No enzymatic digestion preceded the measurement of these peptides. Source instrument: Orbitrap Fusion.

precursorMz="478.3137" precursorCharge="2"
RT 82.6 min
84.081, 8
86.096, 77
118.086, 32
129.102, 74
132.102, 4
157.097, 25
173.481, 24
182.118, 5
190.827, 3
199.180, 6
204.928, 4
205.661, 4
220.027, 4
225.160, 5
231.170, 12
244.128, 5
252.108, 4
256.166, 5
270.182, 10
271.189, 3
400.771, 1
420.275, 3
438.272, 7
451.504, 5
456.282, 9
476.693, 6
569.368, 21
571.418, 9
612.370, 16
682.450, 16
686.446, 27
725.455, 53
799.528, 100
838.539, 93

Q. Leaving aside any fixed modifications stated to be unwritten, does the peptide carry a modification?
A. No, none to report.

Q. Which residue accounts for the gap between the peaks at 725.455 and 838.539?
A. Observed difference: 113.084. Matching residue: leucine or isoleucine (L/I). Residue mass: 113.084.

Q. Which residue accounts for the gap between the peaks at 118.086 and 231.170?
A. A gap of 113.084 fits leucine or isoleucine (L/I), residue mass 113.084.

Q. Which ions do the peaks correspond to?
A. 118.086 y_1, 231.170 y_2, 571.418 y_5, 686.446 y_6, 799.528 y_7, 157.097 b_2, 270.182 b_3, 612.370 b_6, 725.455 b_7, 838.539 b_8, 129.102 a_2, 244.128 int. DK, 456.282 int. VIDK, 84.081 immonium K-NH3, 86.096 immonium L/I

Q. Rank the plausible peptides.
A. GVIDKVLLV, 0.99

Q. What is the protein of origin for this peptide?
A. Ribosomal protein S6 kinase delta-1 (RPS6KC1, Q96S38), residues 344 to 352.

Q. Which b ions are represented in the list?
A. b2, b3, b6, b7 and b8.

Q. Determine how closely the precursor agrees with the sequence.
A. Taking 478.3130 as the calculated m/z, the error equals +1.5 ppm.